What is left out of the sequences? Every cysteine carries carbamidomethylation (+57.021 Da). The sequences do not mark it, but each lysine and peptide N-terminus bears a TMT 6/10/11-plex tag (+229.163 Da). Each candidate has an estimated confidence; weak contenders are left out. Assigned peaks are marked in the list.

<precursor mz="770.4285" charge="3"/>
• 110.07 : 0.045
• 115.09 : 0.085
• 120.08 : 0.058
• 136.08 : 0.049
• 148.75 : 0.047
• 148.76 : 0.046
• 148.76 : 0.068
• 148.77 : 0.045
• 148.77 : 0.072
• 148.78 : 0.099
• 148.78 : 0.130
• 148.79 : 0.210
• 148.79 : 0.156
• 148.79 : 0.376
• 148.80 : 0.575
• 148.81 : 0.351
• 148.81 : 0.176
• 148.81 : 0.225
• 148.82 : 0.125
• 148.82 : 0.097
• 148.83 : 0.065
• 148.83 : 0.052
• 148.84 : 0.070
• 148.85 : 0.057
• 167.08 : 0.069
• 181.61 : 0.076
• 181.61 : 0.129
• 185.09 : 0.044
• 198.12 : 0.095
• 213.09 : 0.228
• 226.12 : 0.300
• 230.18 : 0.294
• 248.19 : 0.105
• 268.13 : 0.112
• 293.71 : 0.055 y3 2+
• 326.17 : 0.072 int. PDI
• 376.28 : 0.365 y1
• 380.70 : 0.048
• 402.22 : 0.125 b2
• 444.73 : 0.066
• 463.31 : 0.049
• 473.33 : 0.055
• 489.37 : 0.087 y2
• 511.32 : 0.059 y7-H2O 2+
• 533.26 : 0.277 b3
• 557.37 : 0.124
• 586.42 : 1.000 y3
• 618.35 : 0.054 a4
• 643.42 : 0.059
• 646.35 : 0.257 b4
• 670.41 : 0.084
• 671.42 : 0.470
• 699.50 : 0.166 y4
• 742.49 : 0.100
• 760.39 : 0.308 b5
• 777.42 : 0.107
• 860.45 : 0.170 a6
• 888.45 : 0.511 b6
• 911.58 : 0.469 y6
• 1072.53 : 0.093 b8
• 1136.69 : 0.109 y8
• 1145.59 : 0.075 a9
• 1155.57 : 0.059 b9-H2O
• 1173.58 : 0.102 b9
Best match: GDMLNQPSTPQPDIPLK
Confidence: 99%
Also possible: none
Modified residues: only the fixed ones
Elemental formula: C96[13C]8H171N23[15N]2O31S
Theoretical neutral mass: 2308.2503 Da
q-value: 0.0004
Protein: Uncharacterized protein YhhA (yhhA, P0ADX7)
Taxon: Escherichia coli
Measured neutral mass: 2308.264 Da
Order not fixed by the main ion series: G1-D2, P7-S8, P10-Q11, P12-D13

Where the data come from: Source organism: Escherichia coli. The study tests how a high-abundance recombinant protein (BSA) interferes with quantification of E. coli host cell proteins in TMT-multiplexed carrier-proteome experiments. It compares MS2 and MS3 (SPS with real-time search) acquisition methods and introduces an interference detection channel to flag co-isolation and co-fragmentation. Sample conditions: strain: DH5-alpha; material: cell lysate digest; medium: LB broth. Protease: trypsin. Mass spectrometer: Orbitrap Fusion. Fragmentation method: HCD.